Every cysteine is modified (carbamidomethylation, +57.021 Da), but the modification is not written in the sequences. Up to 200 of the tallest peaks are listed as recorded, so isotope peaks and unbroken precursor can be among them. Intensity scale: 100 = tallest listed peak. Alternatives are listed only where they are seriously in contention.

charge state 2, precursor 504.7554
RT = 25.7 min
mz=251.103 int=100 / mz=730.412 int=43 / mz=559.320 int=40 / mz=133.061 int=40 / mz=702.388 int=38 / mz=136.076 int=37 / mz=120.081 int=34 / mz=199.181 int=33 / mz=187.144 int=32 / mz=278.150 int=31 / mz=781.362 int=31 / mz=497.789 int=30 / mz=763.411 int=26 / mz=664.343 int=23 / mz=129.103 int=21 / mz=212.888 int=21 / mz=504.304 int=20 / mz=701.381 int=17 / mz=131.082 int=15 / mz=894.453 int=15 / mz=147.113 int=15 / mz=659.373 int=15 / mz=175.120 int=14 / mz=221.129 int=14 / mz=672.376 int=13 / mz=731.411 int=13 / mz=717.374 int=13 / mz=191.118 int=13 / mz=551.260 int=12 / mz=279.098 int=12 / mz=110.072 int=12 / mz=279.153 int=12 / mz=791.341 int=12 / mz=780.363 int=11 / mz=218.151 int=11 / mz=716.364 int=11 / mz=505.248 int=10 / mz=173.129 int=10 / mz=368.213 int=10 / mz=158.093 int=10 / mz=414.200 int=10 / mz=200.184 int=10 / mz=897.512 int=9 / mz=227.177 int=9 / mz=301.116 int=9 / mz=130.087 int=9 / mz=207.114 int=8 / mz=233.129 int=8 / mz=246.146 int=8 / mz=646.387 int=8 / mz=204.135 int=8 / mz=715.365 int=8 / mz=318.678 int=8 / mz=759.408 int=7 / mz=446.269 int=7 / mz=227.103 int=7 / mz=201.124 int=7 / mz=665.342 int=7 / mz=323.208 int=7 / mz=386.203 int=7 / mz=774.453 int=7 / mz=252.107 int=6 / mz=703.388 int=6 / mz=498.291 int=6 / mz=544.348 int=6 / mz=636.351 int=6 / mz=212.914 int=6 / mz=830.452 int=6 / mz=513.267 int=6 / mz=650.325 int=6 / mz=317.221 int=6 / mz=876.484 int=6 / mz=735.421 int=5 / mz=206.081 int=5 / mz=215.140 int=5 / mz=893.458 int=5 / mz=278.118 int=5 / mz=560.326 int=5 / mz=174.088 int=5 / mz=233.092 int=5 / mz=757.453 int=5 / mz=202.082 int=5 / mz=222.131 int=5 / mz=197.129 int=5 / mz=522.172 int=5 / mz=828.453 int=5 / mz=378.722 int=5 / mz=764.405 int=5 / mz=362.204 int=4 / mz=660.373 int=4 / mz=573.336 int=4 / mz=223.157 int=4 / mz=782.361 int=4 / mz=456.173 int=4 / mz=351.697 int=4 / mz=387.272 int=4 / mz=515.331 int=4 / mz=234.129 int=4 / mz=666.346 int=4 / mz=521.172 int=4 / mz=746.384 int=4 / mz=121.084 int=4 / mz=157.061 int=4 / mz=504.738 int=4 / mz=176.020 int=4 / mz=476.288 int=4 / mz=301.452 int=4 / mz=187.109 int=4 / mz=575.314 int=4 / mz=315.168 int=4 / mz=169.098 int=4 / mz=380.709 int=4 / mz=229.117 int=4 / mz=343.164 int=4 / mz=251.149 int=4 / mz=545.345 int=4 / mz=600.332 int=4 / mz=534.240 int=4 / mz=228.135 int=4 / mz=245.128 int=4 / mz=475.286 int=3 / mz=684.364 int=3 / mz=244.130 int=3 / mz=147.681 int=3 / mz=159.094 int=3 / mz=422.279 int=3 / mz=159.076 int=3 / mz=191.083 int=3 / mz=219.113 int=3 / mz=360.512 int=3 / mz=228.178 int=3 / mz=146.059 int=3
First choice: DYADNLVAK
Conf.: almost certain, 99%
Modified residues: none | Formula: C44H69N11O16 | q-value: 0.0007 | Source protein: Apolipoprotein Bb, tandem duplicate 1 isoform X1 (apobb.1, A0A8M2B7H0) | Residues: 2148-2156 | Protein's organism: Danio rerio | Neutral mass: 1007.496 Da
Matched peaks: 129.103 is y1-H2O | 130.087 is y1-NH3 | 136.076 is Y immonium | 147.113 is y1 | 201.124 is y2-NH3 | 218.151 is y2 | 251.103 is a2 | 252.107 is a2 isotope | 279.098 is b2 | 301.116 is internal-ADN | 317.221 is y3 | 343.164 is internal-DNL | 414.200 is internal-ADNL | 544.348 is y5 | 659.373 is y6 | 660.373 is y6 isotope | 730.412 is y7 | 731.411 is y7 isotope

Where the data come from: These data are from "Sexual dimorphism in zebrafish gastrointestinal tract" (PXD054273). The sample analysed here came from Danio rerio. GI tract homogenized in 1% SDS with sonication; proteins run ~2 cm into 12% SDS-PAGE, in-gel reduction, alkylation and trypsin digestion; peptides extracted with formic acid/acetonitrile; label-free LC-MS/MS on Q Exactive HF. Conditions of this sample: material: gastrointestinal tract. Protease: trypsin. Spectra from Q Exactive HF, fragmentation method HCD.